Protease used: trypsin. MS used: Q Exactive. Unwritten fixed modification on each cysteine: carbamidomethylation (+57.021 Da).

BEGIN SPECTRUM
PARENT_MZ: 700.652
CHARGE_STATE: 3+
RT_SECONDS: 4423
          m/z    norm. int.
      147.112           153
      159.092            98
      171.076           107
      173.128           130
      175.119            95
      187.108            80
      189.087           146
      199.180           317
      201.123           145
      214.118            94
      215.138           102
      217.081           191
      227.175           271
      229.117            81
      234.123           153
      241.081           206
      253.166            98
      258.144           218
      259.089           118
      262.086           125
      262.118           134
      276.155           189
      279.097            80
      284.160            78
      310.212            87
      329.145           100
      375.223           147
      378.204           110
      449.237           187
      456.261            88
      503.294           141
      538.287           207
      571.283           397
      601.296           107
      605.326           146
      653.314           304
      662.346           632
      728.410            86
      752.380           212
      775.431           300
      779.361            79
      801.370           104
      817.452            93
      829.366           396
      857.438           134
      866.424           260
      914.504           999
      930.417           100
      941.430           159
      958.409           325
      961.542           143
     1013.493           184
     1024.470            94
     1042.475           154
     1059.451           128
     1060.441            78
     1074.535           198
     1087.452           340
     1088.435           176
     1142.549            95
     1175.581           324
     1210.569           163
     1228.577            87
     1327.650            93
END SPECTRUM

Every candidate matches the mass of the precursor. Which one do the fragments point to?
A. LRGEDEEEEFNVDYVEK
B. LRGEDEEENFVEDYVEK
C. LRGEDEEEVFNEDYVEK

LRGEDEEEEFNVDYVEK, choice A. Series b and y, matched ions: 13 for A, 10 for B and 10 for C.

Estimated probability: 99%
Interpreted peaks:
571.28: b5+
829.37: b7+
1087.45: b9+
958.41: b8+
653.31: y5+
866.42: y7+
258.14: y2-H2O+
752.38: y6+
538.29: y4+
276.16: y2+
1013.49: y8+
147.11: y1+
375.22: y3+
1059.45: a9+
801.37: a7+
930.42: a8+
329.15: int NVD
253.17: b2-NH3+
456.26: b4+